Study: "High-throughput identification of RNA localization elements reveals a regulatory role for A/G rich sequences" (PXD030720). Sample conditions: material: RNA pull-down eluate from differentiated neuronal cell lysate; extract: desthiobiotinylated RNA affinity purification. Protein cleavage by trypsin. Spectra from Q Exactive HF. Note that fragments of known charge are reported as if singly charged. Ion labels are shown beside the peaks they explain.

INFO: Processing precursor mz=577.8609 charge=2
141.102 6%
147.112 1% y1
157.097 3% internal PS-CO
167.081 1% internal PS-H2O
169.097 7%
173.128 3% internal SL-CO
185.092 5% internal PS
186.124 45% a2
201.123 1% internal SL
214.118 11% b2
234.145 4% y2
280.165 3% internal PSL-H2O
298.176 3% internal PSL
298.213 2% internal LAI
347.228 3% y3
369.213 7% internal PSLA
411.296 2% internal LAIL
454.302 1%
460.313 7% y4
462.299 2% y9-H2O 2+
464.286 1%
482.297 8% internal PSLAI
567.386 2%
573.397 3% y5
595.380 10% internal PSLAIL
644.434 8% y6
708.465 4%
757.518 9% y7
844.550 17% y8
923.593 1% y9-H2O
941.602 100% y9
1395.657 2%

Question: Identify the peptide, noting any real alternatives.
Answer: NVPSLAILLSK
Estimated confidence: 99%

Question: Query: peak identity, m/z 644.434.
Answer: That's y6 at m/z 644.434, in other words the last 6 residues (AILLSK), charge 1+.

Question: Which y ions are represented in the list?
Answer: y1, y2, y3, y4, y5, y6, y7, y8 and y9.

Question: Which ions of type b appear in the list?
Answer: b2.